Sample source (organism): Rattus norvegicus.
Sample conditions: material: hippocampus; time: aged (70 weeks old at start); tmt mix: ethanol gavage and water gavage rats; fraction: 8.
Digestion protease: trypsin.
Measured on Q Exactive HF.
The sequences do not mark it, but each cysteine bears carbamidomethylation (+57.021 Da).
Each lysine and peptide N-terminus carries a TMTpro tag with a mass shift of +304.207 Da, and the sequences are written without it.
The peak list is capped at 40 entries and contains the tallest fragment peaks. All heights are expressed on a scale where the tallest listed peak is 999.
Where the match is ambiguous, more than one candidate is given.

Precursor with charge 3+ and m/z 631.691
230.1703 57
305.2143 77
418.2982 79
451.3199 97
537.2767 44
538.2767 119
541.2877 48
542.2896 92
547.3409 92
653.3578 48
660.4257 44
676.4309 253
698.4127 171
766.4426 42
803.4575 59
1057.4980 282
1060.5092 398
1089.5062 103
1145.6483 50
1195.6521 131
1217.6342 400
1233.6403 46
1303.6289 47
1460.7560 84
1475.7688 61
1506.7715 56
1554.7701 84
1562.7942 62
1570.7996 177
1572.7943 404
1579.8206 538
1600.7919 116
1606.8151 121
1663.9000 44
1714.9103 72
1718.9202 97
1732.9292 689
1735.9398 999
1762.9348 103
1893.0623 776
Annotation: 451.3199 is y1+ +K, 676.4309 is y3+ +PQ, 1233.6403 is y8+, 1475.7688 is y10+ +EL, 418.2982 is b1+ +I, 547.3409 is b2+ +E, 660.4257 is b3+ +L, 1217.6342 is b8+, 1893.0623 is parent+, 305.2143 is cleaved tag
Candidate: IELLGSYDPQK + a sodium ion in place of a proton (+21.982 Da) (site open), probability 0.35
Neutral mass: 1892.051 Da